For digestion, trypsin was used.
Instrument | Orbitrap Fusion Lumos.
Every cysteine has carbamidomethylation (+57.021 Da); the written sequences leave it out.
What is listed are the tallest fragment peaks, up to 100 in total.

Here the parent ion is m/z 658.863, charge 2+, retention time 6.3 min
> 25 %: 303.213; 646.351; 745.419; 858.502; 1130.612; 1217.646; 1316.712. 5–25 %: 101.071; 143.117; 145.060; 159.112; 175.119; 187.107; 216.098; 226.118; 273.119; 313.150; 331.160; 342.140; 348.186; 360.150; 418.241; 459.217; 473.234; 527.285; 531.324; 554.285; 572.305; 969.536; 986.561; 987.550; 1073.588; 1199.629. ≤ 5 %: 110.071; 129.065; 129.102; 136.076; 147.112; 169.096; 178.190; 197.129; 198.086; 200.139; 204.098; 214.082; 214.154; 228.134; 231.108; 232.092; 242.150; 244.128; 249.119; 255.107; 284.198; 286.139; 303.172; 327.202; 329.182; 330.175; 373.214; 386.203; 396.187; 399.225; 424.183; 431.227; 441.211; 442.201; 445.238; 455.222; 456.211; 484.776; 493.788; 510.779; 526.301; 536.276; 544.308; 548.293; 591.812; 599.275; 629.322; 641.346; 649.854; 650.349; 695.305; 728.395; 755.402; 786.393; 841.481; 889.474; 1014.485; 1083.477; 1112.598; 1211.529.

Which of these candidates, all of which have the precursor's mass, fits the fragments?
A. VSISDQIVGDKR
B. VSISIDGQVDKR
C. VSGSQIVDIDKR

Candidate C. For the b and y ions, the match counts are 6 for A, 6 for B and 19 for C.

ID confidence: very strong, 99%
Assignments:
m/z 101.071: Q immonium
m/z 145.060: internal-SG
m/z 159.112: a(2)
m/z 169.096: b(2)-H2O
m/z 175.119: y(1)
m/z 187.107: b(2)
m/z 198.086: internal-SQ-H2O
m/z 214.082: internal-SGS-H2O
m/z 214.154: internal-QI-CO
m/z 216.098: internal-SQ
m/z 226.118: b(3)-H2O
m/z 232.092: internal-SGS
m/z 242.150: internal-QI
m/z 244.128: b(3)
m/z 255.107: internal-GSQ-H2O
m/z 273.119: internal-GSQ
m/z 303.213: y(2)
m/z 313.150: b(4)-H2O
m/z 329.182: internal-SQI
m/z 331.160: b(4)
m/z 360.150: internal-SGSQ
m/z 373.214: y(6)^2
m/z 386.203: internal-GSQI
m/z 418.241: y(3)
m/z 431.227: a(5)
m/z 441.211: b(5)-H2O
m/z 459.217: b(5)
m/z 484.776: y(8)-H2O^2
m/z 493.788: y(8)^2
m/z 531.324: y(4)
m/z 544.308: a(6)
m/z 572.305: b(6)
m/z 629.322: y(5)-NH3
m/z 646.351: y(5)
m/z 649.854: prec-H2O^2
m/z 650.349: prec-NH3^2
m/z 728.395: y(6)-NH3
m/z 745.419: y(6)
m/z 786.393: b(8)
m/z 841.481: y(7)-NH3
m/z 858.502: y(7)
m/z 969.536: y(8)-NH3
m/z 986.561: y(8)
m/z 1073.588: y(9)
m/z 1112.598: y(10)-H2O
m/z 1130.612: y(10)
m/z 1199.629: y(11)-H2O
m/z 1217.646: y(11)
m/z 1316.712: prec